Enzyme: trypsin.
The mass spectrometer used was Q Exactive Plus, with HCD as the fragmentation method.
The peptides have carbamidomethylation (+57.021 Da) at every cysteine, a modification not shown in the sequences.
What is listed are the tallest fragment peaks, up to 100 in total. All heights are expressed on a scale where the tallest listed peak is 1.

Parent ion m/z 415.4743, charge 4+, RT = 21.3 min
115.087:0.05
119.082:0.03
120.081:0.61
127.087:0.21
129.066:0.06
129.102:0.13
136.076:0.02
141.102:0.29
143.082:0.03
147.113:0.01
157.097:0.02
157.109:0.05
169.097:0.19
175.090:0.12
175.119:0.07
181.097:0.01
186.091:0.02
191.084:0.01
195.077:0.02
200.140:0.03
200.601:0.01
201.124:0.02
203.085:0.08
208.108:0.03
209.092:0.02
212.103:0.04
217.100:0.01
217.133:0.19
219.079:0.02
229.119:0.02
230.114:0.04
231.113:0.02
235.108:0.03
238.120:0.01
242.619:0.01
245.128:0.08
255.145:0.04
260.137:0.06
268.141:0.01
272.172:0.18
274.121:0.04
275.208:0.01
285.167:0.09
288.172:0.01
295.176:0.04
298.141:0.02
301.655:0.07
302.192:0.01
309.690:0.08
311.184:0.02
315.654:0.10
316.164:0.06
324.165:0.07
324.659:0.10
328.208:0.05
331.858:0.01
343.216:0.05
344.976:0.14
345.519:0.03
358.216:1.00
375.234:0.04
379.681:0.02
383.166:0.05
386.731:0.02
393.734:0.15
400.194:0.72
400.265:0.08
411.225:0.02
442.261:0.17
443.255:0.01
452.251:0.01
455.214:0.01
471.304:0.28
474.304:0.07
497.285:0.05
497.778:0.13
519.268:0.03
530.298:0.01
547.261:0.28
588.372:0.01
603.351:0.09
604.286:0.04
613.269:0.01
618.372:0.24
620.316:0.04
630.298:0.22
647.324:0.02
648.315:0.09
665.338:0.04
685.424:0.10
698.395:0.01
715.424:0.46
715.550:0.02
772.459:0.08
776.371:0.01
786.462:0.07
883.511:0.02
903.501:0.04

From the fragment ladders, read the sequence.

The neutral mass is 1657.868 Da for the 4+ precursor at m/z 415.4743.

y-ion ladder, read starting at the C-terminus, from H2O plus a proton (19.018):
y1 175.119: +156.101 = R
y2 272.172: +97.053 = P
y3 400.265: +128.093 = K
y4 471.304: +71.039 = A
y5 618.372: +147.068 = F
y6 715.424: +97.052 = P
y7 786.462: +71.038 = A
y8 883.511: +97.049 = P
What remains between the final y ion and the whole peptide (MH+)? 775.36 = residues left unassigned

b ions in order from the N-terminus, measured from a proton (1.007):
b2 285.167: +284.160 = tentatively Q + R, order unknown
b3 400.194: +115.027 = D
b4 547.261: +147.067 = F
b5 648.315: +101.054 = T
b6 776.371: +128.056 = Q

What the steps support is (284.160 Da)DFTQPAPFAKPR; they leave the rest open.

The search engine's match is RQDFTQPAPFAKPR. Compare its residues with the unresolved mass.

284.160: RQ, 284.160 by calculation
The whole peptide comes to 1657.869 Da, against 1657.868 measured.

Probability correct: 0.99
Assignments: 358.216 y6 2+, 400.194 b3, 120.081 Imm-F, 715.424 y6, 141.102 int PA-CO, 547.261 b4, 471.304 y4, 618.372 y5, 630.298 b5-H2O, 217.133 int PF-CO, 169.097 int PA, 272.172 y2, 442.261 y8 2+, 393.734 y7 2+, 497.778 y9-NH3 2+, 324.659 b5 2+, 315.654 b5-H2O 2+, 285.167 b2, 648.315 b5, 245.128 int PF, 309.690 y5 2+, 400.265 y3, 175.119 y1, 786.462 y7, 316.164 int APF, 383.166 b3-NH3, 157.109 y1-H2O, 620.316 a5, 212.103 int TQ-H2O, 295.176 y8 3+, 230.114 int TQ, 255.145 y2-NH3, 200.140 int AK, 519.268 a4, 379.681 b6-H2O 2+, 883.511 y8, 698.395 y6-NH3, 200.601 b3 2+, 268.141 b2-NH3, 776.371 b6